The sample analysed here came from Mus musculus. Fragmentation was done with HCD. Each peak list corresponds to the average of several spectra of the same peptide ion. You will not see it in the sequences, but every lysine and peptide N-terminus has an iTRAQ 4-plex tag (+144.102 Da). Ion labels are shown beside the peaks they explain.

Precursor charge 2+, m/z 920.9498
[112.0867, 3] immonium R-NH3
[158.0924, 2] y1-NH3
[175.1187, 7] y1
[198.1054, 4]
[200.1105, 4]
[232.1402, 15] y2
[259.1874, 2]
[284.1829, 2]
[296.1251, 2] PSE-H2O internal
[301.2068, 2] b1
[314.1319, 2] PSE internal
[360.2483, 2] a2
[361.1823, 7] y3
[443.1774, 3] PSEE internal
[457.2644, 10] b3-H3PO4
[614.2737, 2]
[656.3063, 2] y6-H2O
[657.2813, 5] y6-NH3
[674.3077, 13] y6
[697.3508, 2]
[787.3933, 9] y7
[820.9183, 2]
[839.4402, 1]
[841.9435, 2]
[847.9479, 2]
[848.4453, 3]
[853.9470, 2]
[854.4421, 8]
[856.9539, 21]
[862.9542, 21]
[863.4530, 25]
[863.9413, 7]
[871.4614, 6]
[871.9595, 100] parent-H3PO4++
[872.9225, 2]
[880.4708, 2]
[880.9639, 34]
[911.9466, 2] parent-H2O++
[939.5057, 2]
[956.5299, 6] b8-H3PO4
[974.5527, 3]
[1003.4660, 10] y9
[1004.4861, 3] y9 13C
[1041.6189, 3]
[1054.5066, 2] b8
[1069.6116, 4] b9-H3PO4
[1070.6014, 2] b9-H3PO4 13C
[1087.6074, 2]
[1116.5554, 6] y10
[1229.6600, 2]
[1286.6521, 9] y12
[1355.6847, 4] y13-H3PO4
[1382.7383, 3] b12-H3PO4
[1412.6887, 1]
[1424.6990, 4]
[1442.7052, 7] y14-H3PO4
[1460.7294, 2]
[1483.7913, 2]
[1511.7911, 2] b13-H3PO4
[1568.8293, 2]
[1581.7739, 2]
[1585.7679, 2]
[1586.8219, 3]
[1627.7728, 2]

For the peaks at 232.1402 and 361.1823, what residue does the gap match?
The residue mass of glutamate (E) is 129.0426, which matches the gap of 129.0421.

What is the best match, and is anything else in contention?
RSS(+79.97)GLISELPSEEGR [85%]; alternatively RS(+79.97)SGLISELPSEEGR [15%]
The peaks do not settle the modification site.